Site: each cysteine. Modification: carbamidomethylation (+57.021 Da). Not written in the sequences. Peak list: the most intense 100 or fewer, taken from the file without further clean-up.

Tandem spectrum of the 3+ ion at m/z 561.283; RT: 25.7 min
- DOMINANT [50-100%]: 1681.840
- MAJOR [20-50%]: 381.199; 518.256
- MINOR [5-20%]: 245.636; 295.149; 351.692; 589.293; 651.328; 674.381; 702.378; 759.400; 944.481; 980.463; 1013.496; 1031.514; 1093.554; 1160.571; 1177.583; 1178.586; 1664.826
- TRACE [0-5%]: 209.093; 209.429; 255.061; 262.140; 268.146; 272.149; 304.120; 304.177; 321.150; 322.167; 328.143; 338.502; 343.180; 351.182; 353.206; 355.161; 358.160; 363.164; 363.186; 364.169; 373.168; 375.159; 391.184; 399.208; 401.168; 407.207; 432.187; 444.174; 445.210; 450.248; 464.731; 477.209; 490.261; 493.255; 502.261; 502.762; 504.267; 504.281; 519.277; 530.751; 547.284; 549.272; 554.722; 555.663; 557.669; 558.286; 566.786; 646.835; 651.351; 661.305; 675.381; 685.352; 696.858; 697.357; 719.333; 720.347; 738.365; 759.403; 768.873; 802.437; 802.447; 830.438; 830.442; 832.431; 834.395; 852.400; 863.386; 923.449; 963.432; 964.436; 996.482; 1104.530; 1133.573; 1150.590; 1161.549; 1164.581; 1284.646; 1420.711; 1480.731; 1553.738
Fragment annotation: y2 +DK (262.140), y3 +E (391.184), y4 +I (504.267), y5 +F (651.328), y6 +S (738.365), y7 +N (852.400), y8 +A (923.449), y9 +G (980.463), y10 +L (1093.554), y10++ (547.284), y11 +A (1164.581), b3 +RSH (381.199), b4 +H (518.256), b5 +A (589.293), b5++ (295.149), b6 +L (702.378), b6++ (351.692), b7 +G (759.400), b8 +A (830.438), b9 +N (944.481), b10 +S (1031.514), b13 +FIE (1420.711), y3-H2O (373.168), y6-H2O (720.347), y7-H2O (834.395), y9-NH3 (963.432), b3-H2O (363.186), b6-NH3 (685.352), b6-NH3++ (343.180), b8-NH3++ (407.207), b10-H2O (1013.496), b11-H2O (1160.571), b11-NH3 (1161.549), a3 (353.206), a4 (490.261), a6 (674.381), a8 (802.447), p (1681.840), int(IED) (358.160), a6 13C (675.381), y9-NH3 13C (964.436)
Candidates, best first:
* RSHHALGANSFIEDK | 99%
Modifications: none | Formula: C72H112N24O23 | Explained intensity: 74% | Protein match: Large ribosomal subunit protein bL32 (rpmF, B8GW65) | Protein positions: 17-31 | Organism: Caulobacter vibrioides | Measured neutral mass: 1680.827 Da

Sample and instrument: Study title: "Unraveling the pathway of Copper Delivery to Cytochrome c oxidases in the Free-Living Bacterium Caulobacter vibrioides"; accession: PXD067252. Species: Caulobacter vibrioides NA1000. Sample details: strain: NA1000; material: whole cells. The protease here was trypsin. Measured on timsTOF Pro.